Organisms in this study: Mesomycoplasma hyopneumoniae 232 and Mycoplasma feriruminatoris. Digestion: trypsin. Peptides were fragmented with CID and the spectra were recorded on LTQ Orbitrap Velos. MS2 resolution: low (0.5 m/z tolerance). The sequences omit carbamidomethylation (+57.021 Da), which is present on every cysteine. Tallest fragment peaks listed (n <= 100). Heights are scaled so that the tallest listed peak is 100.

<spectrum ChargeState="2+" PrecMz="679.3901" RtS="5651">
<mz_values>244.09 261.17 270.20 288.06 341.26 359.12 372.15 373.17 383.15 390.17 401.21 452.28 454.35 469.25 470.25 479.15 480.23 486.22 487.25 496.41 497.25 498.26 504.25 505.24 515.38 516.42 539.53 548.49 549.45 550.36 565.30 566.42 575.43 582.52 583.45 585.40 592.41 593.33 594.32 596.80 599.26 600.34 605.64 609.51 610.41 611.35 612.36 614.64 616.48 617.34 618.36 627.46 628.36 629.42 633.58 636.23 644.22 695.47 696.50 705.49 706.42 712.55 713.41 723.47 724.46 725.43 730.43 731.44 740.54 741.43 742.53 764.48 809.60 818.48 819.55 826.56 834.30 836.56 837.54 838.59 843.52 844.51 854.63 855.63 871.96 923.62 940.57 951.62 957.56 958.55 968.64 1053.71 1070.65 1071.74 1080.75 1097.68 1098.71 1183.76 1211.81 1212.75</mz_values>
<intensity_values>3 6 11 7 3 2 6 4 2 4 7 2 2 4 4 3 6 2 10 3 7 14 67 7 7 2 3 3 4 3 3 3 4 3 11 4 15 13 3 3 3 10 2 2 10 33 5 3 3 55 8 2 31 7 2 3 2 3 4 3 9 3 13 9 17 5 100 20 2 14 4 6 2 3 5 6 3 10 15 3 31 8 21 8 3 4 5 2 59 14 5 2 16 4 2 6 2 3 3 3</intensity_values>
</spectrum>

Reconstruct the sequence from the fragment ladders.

Precursor m/z 679.3901 at 2+ works out to 1356.766 Da neutral mass.

Series: y; read from: C-terminus; start: water plus a proton (19.018):
y2 261.17: +242.15 = a gap consistent with E + L/I, or K/Q + N
y3 390.17: +129.00 = E
y4 504.25: +114.08 = N
y5 617.34: +113.09 = L/I
y6 730.43: +113.09 = L/I
y7 843.52: +113.09 = L/I
y8 957.56: +114.04 = N
y9 1070.65: +113.09 = L/I
y10 1183.76: +113.11 = L/I
MH+ - last y ion: 174.01 = a mass that would fit S + S

In the b series, reading runs from the N-terminus and begins at a proton (1.007):
b ion 401.21: +400.20 = residues left unassigned
b ion 515.38: +114.17 = N
b ion 628.36: +112.98 = L/I
b ion 741.43: +113.07 = L/I
b ion 854.63: +113.20 = L/I
b ion 968.64: +114.01 = N
b ion 1097.68: +129.04 = E
b ion 1211.81: +114.13 = N
Subtract the last b ion from the whole peptide (MH+, less water): 127.95 = K/Q

Combined: [gap 174.01]LLNLLLNEN(K/Q). These steps give only the mass of each gap. Read L as L or I.

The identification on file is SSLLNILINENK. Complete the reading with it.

The gap of 174.01 is SS, calculated 174.064.
The whole peptide comes to 1356.761 Da, against 1356.766 measured.

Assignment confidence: almost certain
What each peak is:
y6	730.43
y4	504.25
y8	957.56
y5	617.34
b6-NH3	611.35
y7	843.52
b6	628.36
b8	854.63
y6 iso1	731.44
b7-NH3	724.46
y9	1070.65
b8-NH3	837.54
y10++	592.41
b7	741.43
b5-NH3	498.26
y8 iso1	958.55
y6-NH3	713.41
y10-H2O++	583.45
b3-H2O	270.20
y4-NH3 or a5	487.25
y5-NH3 or a6	600.34
b8-H2O	836.56
b6-H2O	610.41
b7-H2O	723.47
y5 iso1	618.36
y7 iso1	844.51
b8 iso1	855.63
y4 iso1	505.24
b5-H2O	497.25
b6 iso1	629.42
b4	401.21
b5	515.38
b10	1097.68
y2	261.17
b6-NH3 iso1	612.36
b7-NH3 iso1	725.43
b9	968.64
y9 iso1	1071.74
y3	390.17
b7 iso1	742.53
b11	1211.81
b8-NH3 iso1	838.59
b11 iso1	1212.75
y10	1183.76
y4-H2O	486.22
b9-NH3	951.62
b4-H2O	383.15
b5 iso1	516.42
b10 iso1	1098.71